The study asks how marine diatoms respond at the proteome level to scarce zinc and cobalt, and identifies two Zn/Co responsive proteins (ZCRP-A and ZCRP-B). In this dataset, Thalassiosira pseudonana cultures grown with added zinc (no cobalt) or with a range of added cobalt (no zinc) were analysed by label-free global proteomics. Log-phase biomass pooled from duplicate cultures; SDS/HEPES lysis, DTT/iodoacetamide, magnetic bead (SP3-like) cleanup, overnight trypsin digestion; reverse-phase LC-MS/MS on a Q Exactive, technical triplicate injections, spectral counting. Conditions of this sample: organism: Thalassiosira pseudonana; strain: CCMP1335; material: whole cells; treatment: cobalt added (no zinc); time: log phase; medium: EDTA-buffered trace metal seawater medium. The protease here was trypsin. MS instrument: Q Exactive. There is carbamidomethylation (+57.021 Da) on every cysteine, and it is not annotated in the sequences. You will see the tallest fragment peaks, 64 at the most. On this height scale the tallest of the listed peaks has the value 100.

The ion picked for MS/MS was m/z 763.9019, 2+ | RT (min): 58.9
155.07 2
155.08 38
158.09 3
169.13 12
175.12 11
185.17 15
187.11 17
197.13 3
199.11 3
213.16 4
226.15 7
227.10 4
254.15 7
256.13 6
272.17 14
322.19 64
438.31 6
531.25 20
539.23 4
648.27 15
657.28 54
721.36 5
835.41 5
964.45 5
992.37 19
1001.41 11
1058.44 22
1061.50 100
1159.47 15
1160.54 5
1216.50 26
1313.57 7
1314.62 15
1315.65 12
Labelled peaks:
m/z 175.12: y1 +R
m/z 272.17: y2 +P
m/z 721.36: y6
m/z 835.41: y7 +N
m/z 964.45: y8 +E
m/z 1061.50: y9 +P
m/z 531.25: y9++
m/z 213.16: b2 +LV
m/z 158.09: y1-NH3
m/z 185.17: a2
m/z 254.15: int VGP
Ranking: {"LVGPVPENYGQTPR": 0.99}
Matched intensity: 34% | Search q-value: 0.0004 | Source protein: L domain-like protein (THAPS_263081, B5YMD2) | Measured neutral mass: 1525.789 Da